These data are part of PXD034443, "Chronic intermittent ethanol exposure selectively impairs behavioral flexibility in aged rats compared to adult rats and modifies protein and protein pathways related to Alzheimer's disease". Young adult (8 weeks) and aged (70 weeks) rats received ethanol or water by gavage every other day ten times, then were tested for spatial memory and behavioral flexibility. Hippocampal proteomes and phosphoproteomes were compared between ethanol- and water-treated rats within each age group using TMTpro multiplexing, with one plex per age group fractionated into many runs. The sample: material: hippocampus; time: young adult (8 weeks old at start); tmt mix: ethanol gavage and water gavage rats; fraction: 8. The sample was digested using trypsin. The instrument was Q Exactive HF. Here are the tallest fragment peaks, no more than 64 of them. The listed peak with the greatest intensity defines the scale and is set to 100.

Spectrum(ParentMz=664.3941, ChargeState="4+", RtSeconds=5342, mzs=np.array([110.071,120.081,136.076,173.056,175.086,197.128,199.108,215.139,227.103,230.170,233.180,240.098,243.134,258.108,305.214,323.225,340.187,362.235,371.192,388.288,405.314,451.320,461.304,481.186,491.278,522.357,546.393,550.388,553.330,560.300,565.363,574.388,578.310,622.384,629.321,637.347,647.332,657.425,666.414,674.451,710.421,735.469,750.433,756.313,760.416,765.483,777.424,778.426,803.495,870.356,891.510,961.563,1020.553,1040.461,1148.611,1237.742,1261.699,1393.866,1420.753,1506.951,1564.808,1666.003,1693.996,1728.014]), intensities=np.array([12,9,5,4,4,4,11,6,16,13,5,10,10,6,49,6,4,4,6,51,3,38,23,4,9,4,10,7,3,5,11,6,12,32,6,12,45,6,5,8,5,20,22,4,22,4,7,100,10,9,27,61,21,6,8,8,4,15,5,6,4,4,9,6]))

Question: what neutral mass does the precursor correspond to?
With 1.00728 as the proton mass, (m/z − 1.00728) × 4 = 2653.547 Da.

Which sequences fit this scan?
(+304.21)-GESSILEQLK(+304.21)PELGNK(+304.21) [0.99]

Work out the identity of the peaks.
| m/z | ion |
|---|---|
| 778.426 | b5 |
| 961.563 | y6 |
| 305.214 | whole tag |
| 647.332 | b4-H2O |
| 451.320 | y1 |
| 622.384 | y3 |
| 891.510 | b6 |
| 760.416 | b5-H2O |
| 750.433 | a5 |
| 1020.553 | b7 |
| 735.469 | y4 |
| 227.103 | internal PE |
| 1393.866 | y7 |
| 578.310 | b3 |
| 565.363 | y2 |
| 199.108 | internal PE-CO |
| 243.134 | internal LE |
| 803.495 | internal EQLK(+304.21) |
| 240.098 | internal EQ-H2O |
| 546.393 | internal LK(+304.21) |
| 491.278 | b2 |
| 1693.996 | b10 |
| 674.451 | internal QLK(+304.21) |
| 1148.611 | b8 |
| 258.108 | internal EQ |
| 215.139 | internal LE-CO |
| 1506.951 | y8 |
| 371.192 | internal LEQ |
| 560.300 | b3-H2O |
| 1261.699 | b9 |
| 362.235 | b1 |
| 340.187 | internal PEL |
| 1666.003 | a10 |

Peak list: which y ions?
y1, y2, y3, y4, y6, y7 and y8.